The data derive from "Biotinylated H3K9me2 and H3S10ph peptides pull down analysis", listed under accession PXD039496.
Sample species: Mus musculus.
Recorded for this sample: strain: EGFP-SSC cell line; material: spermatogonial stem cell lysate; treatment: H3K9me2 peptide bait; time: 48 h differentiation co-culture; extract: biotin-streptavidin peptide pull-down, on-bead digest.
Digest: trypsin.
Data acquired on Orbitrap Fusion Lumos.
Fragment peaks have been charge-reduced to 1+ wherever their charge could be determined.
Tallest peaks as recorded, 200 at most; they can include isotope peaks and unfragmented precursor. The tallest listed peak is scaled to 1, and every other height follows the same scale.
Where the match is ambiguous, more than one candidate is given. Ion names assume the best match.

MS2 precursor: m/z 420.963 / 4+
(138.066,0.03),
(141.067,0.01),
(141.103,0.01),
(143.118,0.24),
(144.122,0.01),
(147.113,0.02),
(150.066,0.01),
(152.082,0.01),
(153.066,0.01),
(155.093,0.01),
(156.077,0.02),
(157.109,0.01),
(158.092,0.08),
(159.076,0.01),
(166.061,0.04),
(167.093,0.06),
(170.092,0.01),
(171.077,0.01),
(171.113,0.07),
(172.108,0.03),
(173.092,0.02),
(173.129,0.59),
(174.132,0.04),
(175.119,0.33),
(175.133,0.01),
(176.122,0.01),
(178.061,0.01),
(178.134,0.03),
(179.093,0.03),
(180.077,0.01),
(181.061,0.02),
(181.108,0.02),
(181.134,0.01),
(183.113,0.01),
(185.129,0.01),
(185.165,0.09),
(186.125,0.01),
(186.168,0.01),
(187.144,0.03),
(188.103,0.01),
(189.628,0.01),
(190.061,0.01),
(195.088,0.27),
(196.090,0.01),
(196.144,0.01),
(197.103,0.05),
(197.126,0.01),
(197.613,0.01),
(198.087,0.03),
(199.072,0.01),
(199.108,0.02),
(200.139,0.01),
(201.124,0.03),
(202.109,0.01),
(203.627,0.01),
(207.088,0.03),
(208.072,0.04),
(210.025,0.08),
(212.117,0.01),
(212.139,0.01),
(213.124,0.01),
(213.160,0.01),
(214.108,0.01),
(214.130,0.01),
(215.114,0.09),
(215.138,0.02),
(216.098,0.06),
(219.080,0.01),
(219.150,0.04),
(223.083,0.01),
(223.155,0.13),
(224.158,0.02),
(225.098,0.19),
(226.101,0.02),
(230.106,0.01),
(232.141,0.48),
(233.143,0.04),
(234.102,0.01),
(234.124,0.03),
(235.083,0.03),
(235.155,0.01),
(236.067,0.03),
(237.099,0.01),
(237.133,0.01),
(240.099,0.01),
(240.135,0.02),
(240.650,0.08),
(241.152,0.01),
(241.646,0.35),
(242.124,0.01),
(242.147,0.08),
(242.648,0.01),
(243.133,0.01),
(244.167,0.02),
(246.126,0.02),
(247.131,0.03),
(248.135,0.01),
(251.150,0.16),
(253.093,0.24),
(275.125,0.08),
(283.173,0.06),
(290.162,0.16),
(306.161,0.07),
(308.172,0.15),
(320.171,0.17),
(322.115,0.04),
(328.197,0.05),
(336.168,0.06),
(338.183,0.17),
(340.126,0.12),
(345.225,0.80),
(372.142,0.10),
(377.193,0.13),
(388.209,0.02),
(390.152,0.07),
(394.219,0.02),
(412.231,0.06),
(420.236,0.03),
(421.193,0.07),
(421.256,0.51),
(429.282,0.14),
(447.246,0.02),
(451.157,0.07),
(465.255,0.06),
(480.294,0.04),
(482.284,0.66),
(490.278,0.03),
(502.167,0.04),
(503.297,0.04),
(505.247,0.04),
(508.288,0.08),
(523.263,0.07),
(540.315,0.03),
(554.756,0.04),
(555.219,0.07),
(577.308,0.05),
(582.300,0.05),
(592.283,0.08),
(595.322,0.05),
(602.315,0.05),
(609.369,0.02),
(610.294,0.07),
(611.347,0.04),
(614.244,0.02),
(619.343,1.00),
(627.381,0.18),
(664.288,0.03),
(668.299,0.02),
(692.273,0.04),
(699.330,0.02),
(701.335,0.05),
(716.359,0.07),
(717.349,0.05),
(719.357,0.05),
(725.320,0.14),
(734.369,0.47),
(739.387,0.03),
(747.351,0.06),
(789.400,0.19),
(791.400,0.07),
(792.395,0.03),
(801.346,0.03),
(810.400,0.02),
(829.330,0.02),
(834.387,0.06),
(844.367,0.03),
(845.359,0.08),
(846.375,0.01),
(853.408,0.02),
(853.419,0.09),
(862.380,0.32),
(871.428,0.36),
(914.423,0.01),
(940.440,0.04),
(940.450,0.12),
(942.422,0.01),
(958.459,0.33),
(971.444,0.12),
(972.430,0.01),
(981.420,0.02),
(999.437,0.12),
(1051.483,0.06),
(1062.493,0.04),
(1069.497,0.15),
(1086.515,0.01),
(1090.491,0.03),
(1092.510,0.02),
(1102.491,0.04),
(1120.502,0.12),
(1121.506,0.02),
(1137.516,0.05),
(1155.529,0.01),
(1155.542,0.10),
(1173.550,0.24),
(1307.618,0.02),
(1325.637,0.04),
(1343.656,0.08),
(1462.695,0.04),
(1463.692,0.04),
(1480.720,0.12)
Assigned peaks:
ion	m/z
internal GL-CO	143.118
internal GL-CO isotope	144.122
y1-H2O	157.109
y1-NH3	158.092
internal HG-CO	167.093
internal GL	171.113
a2	173.129
a2 isotope	174.132
y1	175.119
a2 2nd isotope	175.133
y1 isotope	176.122
b2-H2O	183.113
internal SQ-CO	188.103
internal HG	195.088
internal HG isotope	196.090
internal SH-CO	197.103
internal SQ-H2O	198.087
b2	201.124
internal SH-H2O	207.088
y2-H2O	214.130
y2-NH3	215.114
internal SQ	216.098
internal LH-CO	223.155
internal LH-CO isotope	224.158
internal SH	225.098
internal SH isotope	226.101
y2	232.141
y2 isotope	233.143
y4^2	241.646
y4^2 isotope	242.147
y4^2 2nd isotope	242.648
internal HH-CO	247.131
internal HH-CO isotope	248.135
internal LH	251.150
internal HD	253.093
internal HH	275.125
internal LHG	308.172
b3-H2O	320.171
internal SHD-H2O	322.115
y3-NH3	328.197
b3	338.183
internal SHD	340.126
y3	345.225
b4-H2O	377.193
internal HHI	388.209
internal HDH	390.152
internal LHGL	421.256
y4-NH3	465.255
a5	480.294
y4	482.284
b5-H2O	490.278
b5	508.288
b6-H2O	577.308
b6	595.322
y5-NH3	602.315
y5	619.343
y6-H2O	716.359
y6-NH3	717.349
y6	734.369
y7-H2O	853.419
y7	871.428
y8-H2O	940.450
y8	958.459
b10	1062.493
y9-NH3	1069.497
y9	1086.515
y10-H2O	1155.542
y10	1173.550
y12-H2O	1325.637
y12	1343.656
y13-H2O	1462.695
y13-NH3	1463.692
y13	1480.720
Leading candidate: SLHGLSQSHDHHIGR [firm, 99%]
Modifications: none
Theoretical neutral mass: 1679.8240 Da
Share of listed intensity explained: 69%
Backbone bonds with an ion: 12 of 14
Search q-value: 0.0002
Measured neutral mass: 1679.823 Da